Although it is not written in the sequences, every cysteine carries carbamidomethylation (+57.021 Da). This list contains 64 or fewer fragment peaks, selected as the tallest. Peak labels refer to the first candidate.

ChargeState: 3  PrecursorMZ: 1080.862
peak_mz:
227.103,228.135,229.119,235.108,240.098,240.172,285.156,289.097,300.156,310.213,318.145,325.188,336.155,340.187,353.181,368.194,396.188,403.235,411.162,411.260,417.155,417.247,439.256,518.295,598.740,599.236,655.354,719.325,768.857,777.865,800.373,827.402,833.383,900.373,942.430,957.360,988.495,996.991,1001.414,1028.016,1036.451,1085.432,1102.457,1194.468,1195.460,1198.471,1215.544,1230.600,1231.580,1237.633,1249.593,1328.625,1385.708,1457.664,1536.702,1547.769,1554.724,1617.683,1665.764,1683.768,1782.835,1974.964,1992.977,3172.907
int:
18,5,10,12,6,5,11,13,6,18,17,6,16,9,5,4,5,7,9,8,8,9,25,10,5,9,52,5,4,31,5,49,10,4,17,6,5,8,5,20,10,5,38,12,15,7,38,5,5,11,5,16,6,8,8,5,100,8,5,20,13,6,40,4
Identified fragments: y4+ (518.295) | y5+ (655.354) | y7+ (827.402) | y8+ (942.430) | y9+ (1102.457) | y10+ (1215.544) | y11+ (1328.625) | y12+ (1457.664) | y13+ (1554.724) | y13++ (777.865) | y14+ (1683.768) | y15+ (1782.835) | y17+ (1992.977) | y17++ (996.991) | b2+ (235.108) | b3+ (336.155) | b9+ (1036.451) | y9-NH3+ (1085.432) | y13-H2O+ (1536.702) | y13-H2O++ (768.857) | y14-H2O+ (1665.764) | y14-H2O++ (833.383) | y17-H2O+ (1974.964) | b3-H2O+ (318.145) | b6-H2O+ (719.325) | b11-H2O+ (1230.600) | b11-NH3+ (1231.580) | internal EP (227.103) | internal VE (229.119) | internal NGL (285.156) | internal CQ (289.097) | internal LVP (310.213) | internal PEI (340.187) | internal CQQ (417.155) | internal PIVE (439.256)
Assignment: YATICQQNGLVPIVEPEILCDGDHSLE[+14.0157]R
Chance of being right: 65%

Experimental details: Protease for the digest: trypsin. Spectra were recorded on Q Exactive using HCD fragmentation.